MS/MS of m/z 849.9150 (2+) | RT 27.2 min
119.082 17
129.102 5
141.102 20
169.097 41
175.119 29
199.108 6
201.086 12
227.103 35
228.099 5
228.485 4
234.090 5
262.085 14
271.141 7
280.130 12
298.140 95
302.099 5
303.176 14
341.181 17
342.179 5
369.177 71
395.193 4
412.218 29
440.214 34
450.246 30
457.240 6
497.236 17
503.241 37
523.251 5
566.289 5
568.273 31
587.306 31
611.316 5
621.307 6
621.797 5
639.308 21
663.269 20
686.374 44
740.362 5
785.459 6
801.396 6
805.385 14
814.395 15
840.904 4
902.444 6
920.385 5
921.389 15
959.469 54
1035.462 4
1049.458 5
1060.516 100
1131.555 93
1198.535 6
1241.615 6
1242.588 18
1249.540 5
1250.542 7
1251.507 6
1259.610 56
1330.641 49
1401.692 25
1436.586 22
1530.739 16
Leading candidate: APEAAQATGTDVHFQR (prob. 99%)
Modifications: none
Share of listed intensity explained: 84%
Bond coverage: 15 of 15
Protein match: Lipoprotein (MXAN_1342, Q1DCM4)
Precursor neutral mass: 1697.815 Da
Order not fixed by the main ion series: none
Fragment annotation: 141.10 [a2]; 169.10 [b2]; 175.12 [y1]; 199.11 [int. PE-CO]; 201.09 [int. EA]; 227.10 [int. PE]; 271.14 [int. AAQ]; 280.13 [b3-H2O]; 298.14 [b3]; 303.18 [y2]; 341.18 [a4]; 342.18 [int. AAQA]; 369.18 [b4]; 412.22 [a5]; 440.21 [b5]; 450.25 [y3]; 497.24 [int. PEAAQ]; 566.29 [y10 2+]; 568.27 [b6]; 587.31 [y4]; 611.32 [a7]; 621.31 [b7-H2O]; 621.80 [y11-NH3 2+]; 639.31 [b7]; 686.37 [y5]; 740.36 [b8]; 801.40 [y6]; 805.39 [y15-H2O 2+]; 814.40 [y15 2+]; 840.90 [parent-H2O 2+]; 902.44 [y7]; 959.47 [y8]; 1060.52 [y9]; 1131.56 [y10]; 1241.62 [y11-H2O]; 1242.59 [y11-NH3]; 1259.61 [y11]; 1330.64 [y12]; 1401.69 [y13]; 1530.74 [y14]

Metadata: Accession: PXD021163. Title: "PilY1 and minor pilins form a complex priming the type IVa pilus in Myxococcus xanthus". In terms of species, the sample is from Myxococcus xanthus DK 1622. Sample details: strain: DK1622 derivative. Digestion of the proteins employed trypsin. Acquired on Q Exactive.